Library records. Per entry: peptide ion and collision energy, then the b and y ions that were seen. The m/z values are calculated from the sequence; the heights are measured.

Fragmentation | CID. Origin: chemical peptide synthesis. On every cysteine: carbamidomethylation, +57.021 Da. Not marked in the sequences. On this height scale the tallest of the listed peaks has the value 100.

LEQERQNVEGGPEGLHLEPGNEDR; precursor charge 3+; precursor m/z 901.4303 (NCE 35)
290.146 | 5 <y2>
500.235 | 1 <b4>
533.749 | 15 <y9(2+)>
590.253 | 6 <y5>
592.289 | 1 <b10(2+)>
618.802 | 9 <y11(2+)>
620.799 | 1 <b11(2+)>
656.336 | 4 <b5>
669.326 | 4 <b12(2+)>
687.306 | 100 <y6>
731.850 | 8 <y13(2+)>
733.847 | 1 <b13(2+)>
760.360 | 5 <y14(2+)>
762.358 | 4 <b14(2+)>
784.395 | 3 <b6>
788.871 | 21 <y15(2+)>
816.348 | 39 <y7>
818.900 | 4 <b15(2+)>
853.392 | 5 <y16(2+)>
887.429 | 33 <b16(2+)>
929.432 | 44 <y8>
943.971 | 31 <b17(2+)>
959.948 | 2 <y18(2+)>
997.506 | 11 <b8>
1008.493 | 91 <b18(2+)>
1023.977 | 1 <y19(2+)>
1057.019 | 2 <b19(2+)>
1066.491 | 28 <y9>
1085.530 | 3 <b20(2+)>
1102.028 | 4 <y20(2+)>
1126.549 | 24 <b9>
1142.551 | 3 <b21(2+)>
1166.549 | 2 <y21(2+)>
1179.575 | 3 <y10>
1183.570 | 7 <b10>
1207.073 | 18 <b22(2+)>
1230.578 | 1 <y22(2+)>
1236.597 | 5 <y11>
1240.592 | 11 <b11>
1264.586 | 20 <b23(2+)>
1466.687 | 10 <b13>
1523.708 | 3 <b14>
1576.735 | 1 <y15>
1636.792 | 13 <b15>

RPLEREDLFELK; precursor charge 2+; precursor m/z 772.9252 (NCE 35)
254.161 | 2 <b2>
260.197 | 1 <y2>
391.219 | 1 <b6(2+)>
448.733 | 10 <b7(2+)>
496.288 | 5 <b4>
505.275 | 2 <b8(2+)>
536.308 | 2 <y4>
578.809 | 3 <b9(2+)>
643.330 | 22 <b10(2+)>
649.392 | 19 <y5>
652.389 | 10 <b5>
694.875 | 3 <y11(2+)>
699.872 | 15 <b11(2+)>
764.419 | 100 <y6>
893.461 | 1 <y7>
896.458 | 13 <b7>
1049.563 | 4 <y8>
1291.689 | 3 <y10>
1388.742 | 5 <y11>

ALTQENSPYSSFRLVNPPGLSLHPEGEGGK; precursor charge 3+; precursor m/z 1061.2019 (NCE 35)
337.161 | 1 <y7(2+)>
447.220 | 7 <y5>
543.277 | 4 <b5>
562.291 | 2 <y11(2+)>
576.262 | 3 <y6>
590.801 | 3 <y12(2+)>
639.328 | 12 <y13(2+)>
657.320 | 5 <b6>
673.315 | 39 <y7>
687.854 | 100 <y14(2+)>
741.355 | 5 <b13(2+)>
744.352 | 18 <b7>
794.410 | 5 <y16(2+)>
797.897 | 5 <b14(2+)>
810.374 | 13 <y8>
841.405 | 3 <b8>
847.431 | 5 <b15(2+)>
904.452 | 14 <b16(2+)>
923.458 | 9 <y9>
929.003 | 5 <y18(2+)>
952.979 | 7 <b17(2+)>
1001.505 | 6 <b18(2+)>
1002.537 | 14 <y19(2+)>
1004.468 | 8 <b9>
1010.490 | 14 <y10>
1030.016 | 16 <b19(2+)>
1046.053 | 9 <y20(2+)>
1086.558 | 7 <b20(2+)>
1089.569 | 12 <y21(2+)>
1091.500 | 4 <b10>
1123.574 | 5 <y11>
1130.074 | 1 <b21(2+)>
1171.100 | 6 <y22(2+)>
1178.532 | 6 <b11>
1180.596 | 7 <y12>
1186.616 | 6 <b22(2+)>
1219.627 | 70 <y23(2+)>
1255.145 | 47 <b23(2+)>
1263.143 | 36 <y24(2+)>
1277.648 | 27 <y13>
1303.672 | 7 <b24(2+)>
1320.164 | 45 <y25(2+)>
1325.601 | 4 <b12>
1368.193 | 8 <b25(2+)>
1374.701 | 43 <y14>
1384.686 | 28 <y26(2+)>
1396.704 | 2 <b26(2+)>
1448.715 | 7 <y27(2+)>
1461.225 | 11 <b27(2+)>
1481.702 | 3 <b13>
1488.744 | 22 <y15>
1489.736 | 19 <b28(2+)>
1499.239 | 9 <y28(2+)>
1518.246 | 1 <b29(2+)>
1587.812 | 4 <y16>
1594.786 | 2 <b14>
1693.854 | 12 <b15>
1807.897 | 20 <b16>

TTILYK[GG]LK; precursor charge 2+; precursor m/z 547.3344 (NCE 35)
203.103 | 15 <b2>
260.197 | 8 <y2>
316.187 | 21 <b3>
333.203 | 4 <y4(2+)>
389.745 | 7 <y5(2+)>
417.740 | 8 <b6(2+)>
429.271 | 25 <b4>
446.287 | 31 <y6(2+)>
496.811 | 4 <y7(2+)>
502.335 | 41 <y3>
592.334 | 8 <b5>
665.398 | 100 <y4>
778.482 | 75 <y5>
834.472 | 14 <b6>
891.566 | 51 <y6>
947.556 | 40 <b7>